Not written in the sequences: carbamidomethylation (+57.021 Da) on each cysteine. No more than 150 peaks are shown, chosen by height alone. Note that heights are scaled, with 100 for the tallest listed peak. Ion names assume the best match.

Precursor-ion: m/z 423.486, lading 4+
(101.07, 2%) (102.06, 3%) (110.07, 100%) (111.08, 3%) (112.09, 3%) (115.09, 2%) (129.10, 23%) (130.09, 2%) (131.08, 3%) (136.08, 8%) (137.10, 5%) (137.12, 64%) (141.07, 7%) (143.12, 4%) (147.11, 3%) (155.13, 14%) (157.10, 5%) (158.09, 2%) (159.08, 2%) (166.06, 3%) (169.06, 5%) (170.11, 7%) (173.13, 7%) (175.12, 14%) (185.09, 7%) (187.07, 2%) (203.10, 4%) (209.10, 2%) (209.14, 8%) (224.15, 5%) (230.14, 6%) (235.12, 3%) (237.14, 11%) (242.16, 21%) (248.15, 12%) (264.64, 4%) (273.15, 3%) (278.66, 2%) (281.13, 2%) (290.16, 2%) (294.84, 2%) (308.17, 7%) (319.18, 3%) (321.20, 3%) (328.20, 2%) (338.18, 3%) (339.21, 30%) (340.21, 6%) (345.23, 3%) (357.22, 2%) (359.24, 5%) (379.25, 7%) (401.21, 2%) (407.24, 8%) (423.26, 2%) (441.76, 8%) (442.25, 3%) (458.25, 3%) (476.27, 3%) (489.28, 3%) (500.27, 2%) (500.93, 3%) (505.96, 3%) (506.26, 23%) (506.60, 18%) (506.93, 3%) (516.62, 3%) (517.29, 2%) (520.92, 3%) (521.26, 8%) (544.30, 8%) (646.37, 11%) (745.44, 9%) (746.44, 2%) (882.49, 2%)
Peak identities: a1 (102.06) | imm. H (110.07) | imm. H 13C (111.08) | int(VG-CO) (129.10) | int(GT-CO) (131.08) | y1-H2O (137.12) | int(GT-H2O) (141.07) | y1 (155.13) | int(VG) (157.10) | int(GT) (159.08) | y3^2 (170.11) | int(PS) (185.09) | int(TT) (203.10) | y2-H2O (224.15) | int(HP) (235.12) | y2 (242.16) | b2-H2O (248.15) | y8^3 (294.84) | int(GIH) (308.17) | b3-H2O (319.18) | y3-H2O (321.20) | int(TVH) (338.18) | y3 (339.21) | y3 13C (340.21) | int(HVGI) (407.24) | y8^2 (441.76) | y8^2 13C (442.25) | y4-H2O (458.25) | y4 (476.27) | y6 (646.37) | y7 (745.44) | y8 (882.49)
Top candidate: EK[Label:13C(6)15N(2)]ANGTTVHVGIHPSK[Label:13C(6)15N(2)]
Match probability: 0.90
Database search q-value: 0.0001
Order taken from the database: E1-V8, G11-I12

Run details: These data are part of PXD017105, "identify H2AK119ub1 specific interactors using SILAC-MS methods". The sample derives from Homo sapiens. Conditions of this sample: strain: HEK293T; material: nuclear extract pull-down; extract: mononucleosome pull-down, in-gel digest; bait: H2AK119ub1 mononucleosome and unmodified H2A mononucleosome mixed. Cleaved with trypsin. The instrument in this experiment was Q Exactive; ions were fragmented by HCD.